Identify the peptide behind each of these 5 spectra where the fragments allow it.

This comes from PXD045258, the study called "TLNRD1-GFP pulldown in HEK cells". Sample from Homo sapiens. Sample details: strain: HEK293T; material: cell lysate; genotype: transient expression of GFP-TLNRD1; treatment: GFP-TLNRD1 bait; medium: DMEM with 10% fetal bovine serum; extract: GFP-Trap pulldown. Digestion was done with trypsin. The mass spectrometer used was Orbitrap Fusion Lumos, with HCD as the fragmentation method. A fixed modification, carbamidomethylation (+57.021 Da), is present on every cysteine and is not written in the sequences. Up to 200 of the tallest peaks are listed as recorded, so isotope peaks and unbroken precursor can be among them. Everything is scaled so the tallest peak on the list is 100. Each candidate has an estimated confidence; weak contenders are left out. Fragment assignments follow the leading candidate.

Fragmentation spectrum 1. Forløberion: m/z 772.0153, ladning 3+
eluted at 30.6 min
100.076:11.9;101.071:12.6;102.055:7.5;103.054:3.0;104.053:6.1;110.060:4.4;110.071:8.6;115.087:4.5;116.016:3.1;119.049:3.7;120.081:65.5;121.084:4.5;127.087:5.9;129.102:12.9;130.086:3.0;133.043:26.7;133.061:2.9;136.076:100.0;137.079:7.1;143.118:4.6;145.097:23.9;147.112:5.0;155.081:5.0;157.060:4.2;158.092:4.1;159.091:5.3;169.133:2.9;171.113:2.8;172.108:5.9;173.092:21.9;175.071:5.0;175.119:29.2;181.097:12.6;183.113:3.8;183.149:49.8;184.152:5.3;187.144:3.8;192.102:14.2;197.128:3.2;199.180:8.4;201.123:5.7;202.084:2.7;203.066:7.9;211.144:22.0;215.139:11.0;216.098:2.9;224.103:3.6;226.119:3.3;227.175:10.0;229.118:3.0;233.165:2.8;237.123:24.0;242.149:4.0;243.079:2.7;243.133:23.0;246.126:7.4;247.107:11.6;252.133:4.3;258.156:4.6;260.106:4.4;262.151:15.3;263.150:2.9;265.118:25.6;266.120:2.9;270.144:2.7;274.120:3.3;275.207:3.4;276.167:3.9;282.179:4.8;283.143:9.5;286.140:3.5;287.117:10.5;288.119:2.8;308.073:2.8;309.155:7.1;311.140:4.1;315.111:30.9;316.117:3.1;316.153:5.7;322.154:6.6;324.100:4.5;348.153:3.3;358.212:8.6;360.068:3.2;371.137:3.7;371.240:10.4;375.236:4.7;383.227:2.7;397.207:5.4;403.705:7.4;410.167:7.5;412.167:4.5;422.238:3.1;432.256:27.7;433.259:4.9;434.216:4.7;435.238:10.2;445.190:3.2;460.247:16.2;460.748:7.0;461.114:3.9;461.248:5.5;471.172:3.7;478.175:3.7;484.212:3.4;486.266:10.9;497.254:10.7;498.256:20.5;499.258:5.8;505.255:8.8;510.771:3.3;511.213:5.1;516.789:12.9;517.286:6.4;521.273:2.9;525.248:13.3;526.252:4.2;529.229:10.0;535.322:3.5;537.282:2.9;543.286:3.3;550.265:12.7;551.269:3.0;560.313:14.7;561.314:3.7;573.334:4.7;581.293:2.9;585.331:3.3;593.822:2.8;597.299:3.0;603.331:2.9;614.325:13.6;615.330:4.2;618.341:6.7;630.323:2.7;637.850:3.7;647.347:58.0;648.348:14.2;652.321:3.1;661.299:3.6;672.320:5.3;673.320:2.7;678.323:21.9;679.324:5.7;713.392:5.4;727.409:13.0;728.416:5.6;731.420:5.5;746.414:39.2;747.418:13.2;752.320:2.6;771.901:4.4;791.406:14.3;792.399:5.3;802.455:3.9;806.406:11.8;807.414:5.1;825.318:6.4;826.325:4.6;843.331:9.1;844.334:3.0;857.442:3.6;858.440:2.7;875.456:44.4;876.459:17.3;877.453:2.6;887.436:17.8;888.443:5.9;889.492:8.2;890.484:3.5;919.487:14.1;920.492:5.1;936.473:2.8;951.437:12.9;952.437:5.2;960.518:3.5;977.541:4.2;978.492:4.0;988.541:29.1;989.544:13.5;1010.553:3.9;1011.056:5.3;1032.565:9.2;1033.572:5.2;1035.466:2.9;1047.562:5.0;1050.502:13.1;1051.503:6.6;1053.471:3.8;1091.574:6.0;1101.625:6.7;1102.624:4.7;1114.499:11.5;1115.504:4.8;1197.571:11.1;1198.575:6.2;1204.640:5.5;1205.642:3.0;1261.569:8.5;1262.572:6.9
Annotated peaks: 136.076 = immonium Y, 120.081 = immonium F, 315.111 = int(PGC), 175.119 = y1, 133.043 = immonium C(cam), 265.118 = b2, 237.123 = a2, 678.323 = y5, 887.436 = y7-64, 791.406 = y6, 614.325 = y5-64, 525.248 = int(PGCPI), 1050.502 = y8-64, 727.409 = y6-64, 951.437 = y7, 550.265 = y4, 101.071 = immonium Q, 247.107 = b2-18, 1114.499 = y8, 1197.571 = y9-64, 486.266 = y4-64, 371.240 = y3-64, 435.238 = y3, 529.229 = b4, 843.331 = b7, 358.212 = int(PIF), 1261.569 = y9, 410.167 = b3-18, 137.079 = immonium Y isotope, 1262.572 = y9 isotope, 1051.503 = y8-64 isotope, 322.154 = y2, 825.318 = b7-18, 1198.575 = y9-64 isotope, 104.053 = immonium M, 888.443 = y7-64 isotope, 679.324 = y5 isotope, 728.416 = y6-64 isotope, 672.320 = int(PGCPIF), 952.437 = y7 isotope, 511.213 = b4-18, 1115.504 = y8 isotope, 258.156 = y2-64, 826.325 = b7-18 isotope, 412.167 = int(PGCP), 121.084 = immonium F isotope, 615.330 = y5-64 isotope, 526.252 = int(PGCPI) isotope, 158.092 = y1-17, 1053.471 = b9, 471.172 = int(FYC), 661.299 = y5-17, 316.117 = int(PGC) isotope, 551.269 = y4 isotope, 844.334 = b7 isotope, 521.273 = int(PIFY), 266.120 = b2 isotope, 1035.466 = b9-18, 673.320 = int(PGCPIF) isotope
Best hit: YTYTPGCPIFYCLQDIM(+15.99)R
Probability correct: 0.99

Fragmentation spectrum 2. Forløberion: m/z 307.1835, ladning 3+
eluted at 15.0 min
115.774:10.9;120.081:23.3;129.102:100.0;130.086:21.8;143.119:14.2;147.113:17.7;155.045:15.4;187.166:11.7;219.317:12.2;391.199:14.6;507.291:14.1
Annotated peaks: 129.102 = b2^2+, 120.081 = immonium F, 130.086 = y1-17, 147.113 = y1
Best hit: KKAFNSPK
Probability correct: 0.50

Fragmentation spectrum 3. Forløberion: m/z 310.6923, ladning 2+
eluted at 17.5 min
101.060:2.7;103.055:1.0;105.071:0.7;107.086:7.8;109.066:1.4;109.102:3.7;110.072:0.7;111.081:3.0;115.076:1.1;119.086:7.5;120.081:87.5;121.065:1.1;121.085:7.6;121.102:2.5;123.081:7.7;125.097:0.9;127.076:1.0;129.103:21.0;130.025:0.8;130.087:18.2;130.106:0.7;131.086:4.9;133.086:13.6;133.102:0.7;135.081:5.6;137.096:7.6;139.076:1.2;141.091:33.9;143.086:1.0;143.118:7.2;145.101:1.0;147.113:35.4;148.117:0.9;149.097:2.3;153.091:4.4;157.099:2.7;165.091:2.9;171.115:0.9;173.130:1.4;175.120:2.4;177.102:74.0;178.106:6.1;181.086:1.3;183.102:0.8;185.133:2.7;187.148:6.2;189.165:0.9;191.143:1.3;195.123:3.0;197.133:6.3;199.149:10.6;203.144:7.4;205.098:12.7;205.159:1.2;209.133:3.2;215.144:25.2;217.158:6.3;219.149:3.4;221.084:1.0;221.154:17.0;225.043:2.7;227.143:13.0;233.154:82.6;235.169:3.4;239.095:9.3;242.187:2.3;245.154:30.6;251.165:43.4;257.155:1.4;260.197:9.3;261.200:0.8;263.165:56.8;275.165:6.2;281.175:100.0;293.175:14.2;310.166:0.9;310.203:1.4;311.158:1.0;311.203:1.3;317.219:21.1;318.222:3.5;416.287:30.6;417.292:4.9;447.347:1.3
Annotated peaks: none
Best hit: none found

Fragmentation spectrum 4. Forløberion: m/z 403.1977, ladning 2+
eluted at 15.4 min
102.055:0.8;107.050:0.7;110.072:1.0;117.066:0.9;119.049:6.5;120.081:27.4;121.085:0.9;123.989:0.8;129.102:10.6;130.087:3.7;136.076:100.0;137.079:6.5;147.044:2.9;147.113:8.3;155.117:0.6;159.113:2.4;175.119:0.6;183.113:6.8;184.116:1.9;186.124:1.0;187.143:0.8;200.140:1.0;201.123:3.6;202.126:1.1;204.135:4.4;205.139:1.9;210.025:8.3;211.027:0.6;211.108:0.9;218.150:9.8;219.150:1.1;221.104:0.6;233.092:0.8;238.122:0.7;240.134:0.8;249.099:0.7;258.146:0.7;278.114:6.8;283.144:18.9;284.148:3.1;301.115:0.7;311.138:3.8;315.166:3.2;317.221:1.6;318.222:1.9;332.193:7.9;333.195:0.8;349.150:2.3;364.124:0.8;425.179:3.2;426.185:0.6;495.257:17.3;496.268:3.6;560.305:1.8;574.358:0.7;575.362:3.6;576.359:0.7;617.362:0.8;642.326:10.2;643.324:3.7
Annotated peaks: none
Best hit: unknown

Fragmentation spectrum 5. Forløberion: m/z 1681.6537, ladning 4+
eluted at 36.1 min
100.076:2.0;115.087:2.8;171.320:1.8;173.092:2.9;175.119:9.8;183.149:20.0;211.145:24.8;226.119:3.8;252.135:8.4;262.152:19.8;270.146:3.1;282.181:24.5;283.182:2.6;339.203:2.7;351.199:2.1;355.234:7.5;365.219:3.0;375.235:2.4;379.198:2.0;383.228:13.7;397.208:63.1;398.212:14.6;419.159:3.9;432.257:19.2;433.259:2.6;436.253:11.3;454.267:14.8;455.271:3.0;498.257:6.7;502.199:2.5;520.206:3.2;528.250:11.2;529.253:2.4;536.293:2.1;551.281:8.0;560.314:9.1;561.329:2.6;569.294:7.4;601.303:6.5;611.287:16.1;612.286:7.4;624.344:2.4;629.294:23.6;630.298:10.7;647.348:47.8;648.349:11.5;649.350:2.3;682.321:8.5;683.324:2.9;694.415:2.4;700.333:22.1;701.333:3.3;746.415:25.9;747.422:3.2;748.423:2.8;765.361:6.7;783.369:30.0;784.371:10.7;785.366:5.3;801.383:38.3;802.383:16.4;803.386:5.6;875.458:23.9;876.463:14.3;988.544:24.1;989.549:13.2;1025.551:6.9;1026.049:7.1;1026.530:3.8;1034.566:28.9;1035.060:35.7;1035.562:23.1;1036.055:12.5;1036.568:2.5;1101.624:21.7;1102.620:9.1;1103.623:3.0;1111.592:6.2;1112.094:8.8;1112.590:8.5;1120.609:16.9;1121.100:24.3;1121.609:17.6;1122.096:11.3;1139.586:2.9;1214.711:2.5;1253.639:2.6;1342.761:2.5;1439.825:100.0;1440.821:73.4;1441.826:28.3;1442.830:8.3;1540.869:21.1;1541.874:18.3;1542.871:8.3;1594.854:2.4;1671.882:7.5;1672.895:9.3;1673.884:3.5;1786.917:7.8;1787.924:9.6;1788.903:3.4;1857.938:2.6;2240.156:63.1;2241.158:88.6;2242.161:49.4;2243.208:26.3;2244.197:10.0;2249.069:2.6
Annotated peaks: none
Best hit: not identified